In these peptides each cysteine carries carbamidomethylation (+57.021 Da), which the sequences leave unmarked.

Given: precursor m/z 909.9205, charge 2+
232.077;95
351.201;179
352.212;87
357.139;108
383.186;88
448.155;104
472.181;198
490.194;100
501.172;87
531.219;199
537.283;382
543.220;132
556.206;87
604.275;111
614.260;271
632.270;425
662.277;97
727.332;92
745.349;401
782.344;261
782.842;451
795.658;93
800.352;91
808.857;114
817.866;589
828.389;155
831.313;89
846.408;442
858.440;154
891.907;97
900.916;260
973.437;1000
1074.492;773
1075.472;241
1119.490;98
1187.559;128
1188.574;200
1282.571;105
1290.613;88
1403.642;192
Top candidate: AIACDTLTGDTYWFGK
Estimated confidence: very strong, 99%
PTMs: only the fixed ones | Chemical formula: C82H119N19O26S | Calculated monoisotopic mass: 1817.8294 Da | Precursor error: -1.6 ppm | Intensity explained: 77% | Bonds covered: 10 of 15 | Source protein: Purine nucleoside permease (DAPK24_012540, A0AAV5QZN4) | Position in protein: 263-278 | Organism: Pichia kluyveri | Observed mass: 1817.826 Da
Ions assigned:
232.077;95 internal-AC
351.201;179 y3
352.212;87 ?
357.139;108 ?
383.186;88 ?
448.155;104 ?
472.181;198 ?
490.194;100 internal-CDTL
501.172;87 ?
531.219;199 b5
537.283;382 y4
543.220;132 ?
556.206;87 ?
604.275;111 a6
614.260;271 b6-H2O
632.270;425 b6
662.277;97 ?
727.332;92 b7-H2O
745.349;401 b7
782.344;261 y13++
782.842;451 y13++ isotope
795.658;93 ?
800.352;91 ?
808.857;114 y14-H2O++
817.866;589 y14++
828.389;155 b8-H2O
831.313;89 ?
846.408;442 b8
858.440;154 ?
891.907;97 ?
900.916;260 parent-H2O++
973.437;1000 y8
1074.492;773 y9
1075.472;241 ?
1119.490;98 b11
1187.559;128 y10
1188.574;200 ?
1282.571;105 b12
1290.613;88 ?
1403.642;192 y12

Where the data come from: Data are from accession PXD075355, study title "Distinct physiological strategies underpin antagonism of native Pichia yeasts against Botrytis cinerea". Species in the dataset: Pichia kudriavzevii and Pichia kluyveri. Peptides were generated by digestion with trypsin. Source instrument: timsTOF Pro.